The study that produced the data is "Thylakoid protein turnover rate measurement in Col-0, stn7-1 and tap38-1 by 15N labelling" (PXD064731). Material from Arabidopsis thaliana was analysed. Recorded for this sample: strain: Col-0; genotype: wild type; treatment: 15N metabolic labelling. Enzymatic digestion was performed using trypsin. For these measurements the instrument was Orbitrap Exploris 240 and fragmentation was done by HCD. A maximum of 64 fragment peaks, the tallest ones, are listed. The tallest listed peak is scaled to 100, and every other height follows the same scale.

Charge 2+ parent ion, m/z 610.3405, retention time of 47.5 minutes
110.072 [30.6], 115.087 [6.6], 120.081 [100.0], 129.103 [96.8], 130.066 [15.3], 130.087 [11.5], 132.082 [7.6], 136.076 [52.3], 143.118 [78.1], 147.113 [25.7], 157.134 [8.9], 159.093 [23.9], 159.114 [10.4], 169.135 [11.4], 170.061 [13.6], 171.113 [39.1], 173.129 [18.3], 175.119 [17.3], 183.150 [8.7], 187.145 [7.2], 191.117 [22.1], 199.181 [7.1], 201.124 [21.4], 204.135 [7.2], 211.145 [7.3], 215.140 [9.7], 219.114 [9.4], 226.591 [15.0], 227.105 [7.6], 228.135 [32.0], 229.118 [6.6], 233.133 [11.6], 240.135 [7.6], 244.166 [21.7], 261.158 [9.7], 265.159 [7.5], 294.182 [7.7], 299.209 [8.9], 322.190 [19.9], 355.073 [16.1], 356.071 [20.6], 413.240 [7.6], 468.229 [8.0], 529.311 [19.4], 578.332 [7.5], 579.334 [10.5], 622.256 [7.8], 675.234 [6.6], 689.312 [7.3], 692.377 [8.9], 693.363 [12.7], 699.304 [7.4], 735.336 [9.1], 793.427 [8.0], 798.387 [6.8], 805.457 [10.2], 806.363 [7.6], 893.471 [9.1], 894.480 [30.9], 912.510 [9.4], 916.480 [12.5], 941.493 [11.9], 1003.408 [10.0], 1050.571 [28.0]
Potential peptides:
- AVGVTVDGLFNK (confidence 99%)
Modifications: none
Chemical formula: C55H90N14O17
Monoisotopic mass: 1218.6608 Da
Error: +4.6 ppm
Explained intensity: 38%
Termini: one end was not made by the enzyme
Residues whose order the peaks leave open: A1-V2, T5-V6, G8-F10
Matched peaks:
m/z 120.081: imm. F
m/z 129.103: y_1-H2O
m/z 143.118: a_2
m/z 171.113: b_2
m/z 228.135: b_3
m/z 147.113: y_1
m/z 693.363: y_6
m/z 130.087: y_1-NH3
m/z 261.158: y_2
m/z 893.471: y_8
m/z 578.332: y_5